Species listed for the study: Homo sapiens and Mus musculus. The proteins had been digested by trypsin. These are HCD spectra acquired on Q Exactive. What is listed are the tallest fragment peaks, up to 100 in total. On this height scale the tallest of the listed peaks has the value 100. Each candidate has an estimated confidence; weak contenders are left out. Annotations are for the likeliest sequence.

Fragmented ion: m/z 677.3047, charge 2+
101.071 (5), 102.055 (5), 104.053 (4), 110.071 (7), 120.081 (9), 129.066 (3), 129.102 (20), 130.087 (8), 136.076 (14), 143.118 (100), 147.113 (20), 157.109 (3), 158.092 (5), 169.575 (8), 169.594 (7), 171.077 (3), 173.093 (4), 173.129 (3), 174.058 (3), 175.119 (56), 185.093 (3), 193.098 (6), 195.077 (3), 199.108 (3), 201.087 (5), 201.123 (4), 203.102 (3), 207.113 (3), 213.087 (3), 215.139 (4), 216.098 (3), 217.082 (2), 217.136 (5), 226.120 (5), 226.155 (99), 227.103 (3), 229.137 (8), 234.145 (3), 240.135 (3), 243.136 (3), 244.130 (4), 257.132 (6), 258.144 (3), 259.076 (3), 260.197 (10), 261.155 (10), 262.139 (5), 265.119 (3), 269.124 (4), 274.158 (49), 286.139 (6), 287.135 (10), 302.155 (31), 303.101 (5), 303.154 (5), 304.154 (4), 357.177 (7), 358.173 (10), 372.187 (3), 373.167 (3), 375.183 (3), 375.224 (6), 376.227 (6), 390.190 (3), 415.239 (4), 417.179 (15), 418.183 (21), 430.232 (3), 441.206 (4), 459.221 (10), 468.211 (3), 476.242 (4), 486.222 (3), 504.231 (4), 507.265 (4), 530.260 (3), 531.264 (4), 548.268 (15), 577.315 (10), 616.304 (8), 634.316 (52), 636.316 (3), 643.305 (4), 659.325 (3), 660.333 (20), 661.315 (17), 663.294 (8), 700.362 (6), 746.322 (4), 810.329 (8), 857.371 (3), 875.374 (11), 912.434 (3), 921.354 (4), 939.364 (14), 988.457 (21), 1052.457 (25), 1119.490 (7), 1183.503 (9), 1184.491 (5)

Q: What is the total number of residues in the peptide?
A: The peptide is 11 residues long.

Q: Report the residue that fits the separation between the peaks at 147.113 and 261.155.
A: Difference 114.042, in line with asparagine (N) (residue mass 114.043).

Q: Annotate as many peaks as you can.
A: 147.113: y1 +K, 261.155: y2 +N, 548.268: y5 +GTE, 663.294: y6 +D, 810.329: y7 +M(ox), 939.364: y8 +E, 1052.457: y9 +I, 1183.503: y10 +M, 302.155: b2 +(cam)-LM, 415.239: b3 +I, 129.102: y1-H2O, 130.087: y1-NH3, 244.130: y2-NH3, 372.187: y3-H2O, 373.167: y3-NH3, 530.260: y5-H2O, 875.374: y8-CH4SO, 921.354: y8-H2O, 988.457: y9-CH4SO, 143.118: a1, 274.158: a2, 102.055: Imm-E, 104.053: Imm-M

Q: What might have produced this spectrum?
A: (cam)-LMIEM(ox)DGTENK [90%]

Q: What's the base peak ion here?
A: At m/z 143.118: a1, corresponding to the first residue (L), charge 1+, minus CO.

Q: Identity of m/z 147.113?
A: m/z 147.113 = y1; the last residue (K), charge 1+.

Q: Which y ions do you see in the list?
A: y1, y2, y5, y6, y7, y8, y9 and y10.

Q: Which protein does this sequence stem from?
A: Alpha-enolase (ENO1, P06733, Homo sapiens), residues 93 to 103; it is shared, with other genes numbering 2.